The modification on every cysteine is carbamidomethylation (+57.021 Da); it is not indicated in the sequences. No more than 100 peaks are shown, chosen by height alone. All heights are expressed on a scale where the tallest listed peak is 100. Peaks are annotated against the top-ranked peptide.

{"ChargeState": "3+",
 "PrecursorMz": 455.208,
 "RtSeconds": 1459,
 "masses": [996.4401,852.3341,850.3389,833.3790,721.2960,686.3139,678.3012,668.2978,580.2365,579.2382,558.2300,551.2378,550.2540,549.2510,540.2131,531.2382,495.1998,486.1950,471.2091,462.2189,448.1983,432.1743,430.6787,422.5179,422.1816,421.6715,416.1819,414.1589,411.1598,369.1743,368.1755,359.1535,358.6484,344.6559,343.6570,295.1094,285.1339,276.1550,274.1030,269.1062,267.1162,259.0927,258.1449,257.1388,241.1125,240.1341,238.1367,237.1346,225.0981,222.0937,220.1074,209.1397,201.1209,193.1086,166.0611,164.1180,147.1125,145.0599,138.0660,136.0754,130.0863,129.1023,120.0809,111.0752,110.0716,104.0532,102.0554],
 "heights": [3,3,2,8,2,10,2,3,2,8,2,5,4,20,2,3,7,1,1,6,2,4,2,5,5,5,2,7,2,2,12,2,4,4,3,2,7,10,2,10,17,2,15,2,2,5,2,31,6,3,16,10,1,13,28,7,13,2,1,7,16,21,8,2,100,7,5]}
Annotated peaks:
m/z 147.1125: y1 +K
m/z 276.1550: y2 +E
m/z 462.2189: y4 +GE
m/z 549.2510: y5 +S
m/z 686.3139: y6 +H
m/z 343.6570: y6(2+)
m/z 833.3790: y7 +F
m/z 996.4401: y8 +Y
m/z 422.1816: y10(3+) +HM
m/z 237.1346: b2 +VH
m/z 368.1755: b3 +M
m/z 531.2382: b4 +Y
m/z 678.3012: b5 +F
m/z 129.1023: y1-H2O
m/z 130.0863: y1-NH3
m/z 258.1449: y2-H2O
m/z 668.2978: y6-H2O
m/z 471.2091: b8-H2O(2+)
m/z 209.1397: a2
m/z 145.0599: internal SG
m/z 225.0981: internal HS
m/z 241.1125: internal HM-CO
m/z 257.1388: internal FH-CO
m/z 259.0927: internal EE
m/z 267.1162: internal MY-CO
m/z 269.1062: internal HM
m/z 274.1030: internal SGE
m/z 285.1339: internal FH
m/z 295.1094: internal MY
m/z 411.1598: internal HSGE
m/z 448.1983: internal YFH
m/z 579.2382: internal HMYF
m/z 102.0554: imm(E)
m/z 104.0532: imm(M)
m/z 110.0716: imm(H)
m/z 120.0809: imm(F)
m/z 136.0754: imm(Y)
m/z 111.0752: imm(H) iso1
m/z 238.1367: b2 iso1
m/z 422.5179: y10(3+) iso1
m/z 550.2540: y5 iso1
m/z 580.2365: internal HMYF iso1
Peptide: VHMYFHSGEEK, 99%
Modified residues: none
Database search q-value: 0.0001
Protein match: Superoxide dismutase copper/zinc binding domain-containing protein (DPMN_117744, A0A9D4JL19)
Location: 78-88
Protein's organism: Dreissena polymorpha
Observed mass: 1362.602 Da
Stretches of unproven order: G8-E9

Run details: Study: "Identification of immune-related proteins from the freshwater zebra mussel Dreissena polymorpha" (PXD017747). The sample material stems from Dreissena polymorpha. Proteins were proteolysed with trypsin. Data acquired on Q Exactive HF.